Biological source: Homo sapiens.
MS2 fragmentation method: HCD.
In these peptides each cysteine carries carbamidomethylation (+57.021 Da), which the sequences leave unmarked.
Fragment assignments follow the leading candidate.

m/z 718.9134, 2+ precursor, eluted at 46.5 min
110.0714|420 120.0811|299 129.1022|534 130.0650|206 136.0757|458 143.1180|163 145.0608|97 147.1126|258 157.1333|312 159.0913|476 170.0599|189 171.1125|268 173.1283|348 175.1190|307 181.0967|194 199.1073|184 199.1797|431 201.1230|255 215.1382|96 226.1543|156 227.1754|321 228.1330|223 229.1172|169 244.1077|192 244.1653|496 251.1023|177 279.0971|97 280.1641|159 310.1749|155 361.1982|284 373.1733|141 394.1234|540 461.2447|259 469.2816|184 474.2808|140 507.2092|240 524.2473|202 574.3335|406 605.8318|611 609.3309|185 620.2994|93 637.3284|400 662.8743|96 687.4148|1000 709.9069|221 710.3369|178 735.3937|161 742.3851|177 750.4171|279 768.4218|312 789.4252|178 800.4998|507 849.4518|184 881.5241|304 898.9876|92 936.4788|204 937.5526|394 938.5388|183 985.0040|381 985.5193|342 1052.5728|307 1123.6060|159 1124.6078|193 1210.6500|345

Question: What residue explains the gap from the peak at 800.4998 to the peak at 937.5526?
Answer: Difference 137.0528, in line with histidine (H) (residue mass 137.0589).

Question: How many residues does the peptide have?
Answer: Residue count: 14.

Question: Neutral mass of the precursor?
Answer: A neutral mass of 1435.812 Da follows from (m/z − 1.00728) × 2.

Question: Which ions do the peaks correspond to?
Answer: {"y1": 175.12, "y5": 461.24, "y6": 574.33, "y7": 687.41, "y8": 800.50, "y9": 937.55, "y9++": 469.28, "y10": 1052.57, "y11": 1123.61, "y12": 1210.65, "y12++": 605.83, "b2": 227.18, "b6": 637.33, "b7": 750.42, "a2": 199.18, "a6": 609.33, "parent-H2O++": 709.91, "imm. H": 110.07, "y11 isotope": 1124.61}

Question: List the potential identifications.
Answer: LLSADHIIIATGGR, 99%

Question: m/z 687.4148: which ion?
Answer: m/z 687.4148, ion y7, the last 7 residues (IIATGGR), charge 1+.

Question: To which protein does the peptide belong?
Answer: Thioredoxin reductase 2, mitochondrial (TXNRD2, Q9NNW7), residues 178 to 191.

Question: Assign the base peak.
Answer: m/z 687.4148 corresponds to y7, i.e. the last 7 residues (IIATGGR), charge 1+.

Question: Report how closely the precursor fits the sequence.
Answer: Since the calculated m/z is 718.9146, the error works out to -1.7 ppm.